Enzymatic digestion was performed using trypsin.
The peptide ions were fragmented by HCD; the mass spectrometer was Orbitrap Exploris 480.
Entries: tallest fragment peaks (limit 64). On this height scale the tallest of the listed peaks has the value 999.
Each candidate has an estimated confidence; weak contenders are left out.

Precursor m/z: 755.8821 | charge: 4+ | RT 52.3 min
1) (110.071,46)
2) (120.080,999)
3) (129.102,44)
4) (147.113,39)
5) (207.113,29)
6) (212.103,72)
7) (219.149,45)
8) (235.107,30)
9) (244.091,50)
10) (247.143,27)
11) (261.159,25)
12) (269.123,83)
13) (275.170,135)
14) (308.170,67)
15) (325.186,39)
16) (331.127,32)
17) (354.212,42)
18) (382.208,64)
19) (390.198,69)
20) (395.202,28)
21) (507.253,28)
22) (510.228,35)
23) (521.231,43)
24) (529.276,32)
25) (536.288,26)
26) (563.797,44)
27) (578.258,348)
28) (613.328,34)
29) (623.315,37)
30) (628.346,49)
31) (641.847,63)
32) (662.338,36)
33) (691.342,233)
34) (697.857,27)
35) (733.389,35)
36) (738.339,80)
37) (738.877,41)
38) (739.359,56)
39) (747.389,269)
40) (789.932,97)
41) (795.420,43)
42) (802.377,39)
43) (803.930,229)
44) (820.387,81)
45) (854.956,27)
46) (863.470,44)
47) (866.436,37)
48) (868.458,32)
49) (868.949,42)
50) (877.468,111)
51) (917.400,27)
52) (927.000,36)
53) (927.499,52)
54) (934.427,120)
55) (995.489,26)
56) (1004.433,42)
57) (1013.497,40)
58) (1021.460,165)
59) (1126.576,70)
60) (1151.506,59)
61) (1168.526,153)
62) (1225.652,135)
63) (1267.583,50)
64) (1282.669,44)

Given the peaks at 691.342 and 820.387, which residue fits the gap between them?
gap=129.045; residue=glutamate (E); residue mass=129.043

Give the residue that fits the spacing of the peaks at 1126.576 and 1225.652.
Subtraction gives 99.076, which matches the residue mass of valine (V) (99.068).

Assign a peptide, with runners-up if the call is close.
#1 LGHSDLDKFLVGPNLFVFSNELGMDGAK | 99%

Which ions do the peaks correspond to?
  147.113 y1
  275.170 y3
  390.198 y4
  521.231 y5
  578.258 y6
  691.342 y7
  820.387 y8
  934.427 y9
  1021.460 y10
  1168.526 y11
  1267.583 y12
  308.170 b3
  395.202 b4
  510.228 b5
  623.315 b6
  738.339 b7
  866.436 b8
  1013.497 b9
  507.253 b9++
  1126.576 b10
  563.797 b10++
  1225.652 b11
  613.328 b11++
  1282.669 b12
  641.847 b12++
  747.389 b14++
  803.930 b15++
  536.288 b15+++
  877.468 b16++
  927.000 b17++
  129.102 y1-H2O
  802.377 y8-H2O
  917.400 y9-NH3
  1004.433 y10-NH3
  1151.506 y11-NH3
  995.489 b9-H2O
  738.877 b14-NH3++
  795.420 b15-NH3++
  868.458 b16-H2O++
  868.949 b16-NH3++
  207.113 int. FS-CO
  212.103 int. PN
  219.149 int. FV-CO
  235.107 int. FS
  244.091 int. NE
  247.143 int. FV
  261.159 int. FL
  269.123 int. GPN
  325.186 int. PNL
  382.208 int. GPNL
  110.071 immonium H
  120.080 immonium F
  927.499 b17++ isotope